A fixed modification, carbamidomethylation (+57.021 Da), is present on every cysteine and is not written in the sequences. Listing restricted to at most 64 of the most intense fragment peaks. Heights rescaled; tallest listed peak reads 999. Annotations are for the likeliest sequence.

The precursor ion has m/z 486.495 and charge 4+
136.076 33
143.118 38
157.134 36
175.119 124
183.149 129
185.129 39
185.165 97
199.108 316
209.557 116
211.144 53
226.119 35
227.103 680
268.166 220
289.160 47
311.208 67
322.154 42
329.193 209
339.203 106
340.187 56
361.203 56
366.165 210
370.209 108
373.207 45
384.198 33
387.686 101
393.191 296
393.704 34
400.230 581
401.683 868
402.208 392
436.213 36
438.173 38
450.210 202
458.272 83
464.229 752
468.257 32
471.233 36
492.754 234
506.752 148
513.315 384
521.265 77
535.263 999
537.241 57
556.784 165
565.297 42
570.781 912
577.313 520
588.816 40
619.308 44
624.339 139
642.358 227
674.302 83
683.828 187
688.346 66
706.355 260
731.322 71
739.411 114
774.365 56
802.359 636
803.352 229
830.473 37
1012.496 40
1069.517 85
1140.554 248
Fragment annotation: 175.119 is y1; 322.154 is y2; 393.191 is y3; 464.229 is y4; 577.313 is y5; 289.160 is y5^2+; 706.355 is y6; 402.208 is y7^2+; 438.173 is b5; 537.241 is b6; 674.302 is b7; 731.322 is b8; 366.165 is b8^2+; 802.359 is b9; 401.683 is b9^2+; 450.210 is b10^2+; 1012.496 is b11; 506.752 is b11^2+; 1069.517 is b12; 535.263 is b12^2+; 1140.554 is b13; 570.781 is b13^2+; 619.308 is b14^2+; 683.828 is b15^2+; 329.193 is y3-64; 400.230 is y4-64; 513.315 is y5-64; 642.358 is y6-64; 688.346 is y6-18; 739.411 is y7-64; 370.209 is y7-64^2+; 774.365 is a9; 157.134 is int. IA-28; 183.149 is int. PL-28; 185.129 is int. IA; 199.108 is int. PE-28; 211.144 is int. PL; 226.119 is int. GAP; 227.103 is int. PE; 268.166 is int. PLG; 339.203 is int. GAPL; 340.187 is int. PEI; 565.297 is int. PLGAPE
Peptide candidates:
1) AGGHDVHGAPLGAPEIAAM[Oxidation]R - 99%
Modified residues: oxidation on M19
Formula: C82H131N27O26S
Cleavages seen: 15 of 19
Order not shown by the fragments: A1-D5

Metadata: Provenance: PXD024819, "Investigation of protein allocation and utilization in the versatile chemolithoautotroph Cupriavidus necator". Organism of origin: Cupriavidus necator H16. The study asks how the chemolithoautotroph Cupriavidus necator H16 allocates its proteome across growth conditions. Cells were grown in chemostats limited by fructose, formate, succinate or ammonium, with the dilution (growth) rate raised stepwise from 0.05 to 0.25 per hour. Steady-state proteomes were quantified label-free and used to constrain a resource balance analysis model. Conditions of this sample: strain: H16 (DSM 428); genome: GCA_000009285.2; material: whole cells; setting: chemostat steady state; medium: minimal medium, ammonium limitation (fructose carbon source); dilution rate: 0.20 per hour. The proteins underwent trypsin digestion. Spectra were recorded on Q Exactive HF using HCD fragmentation.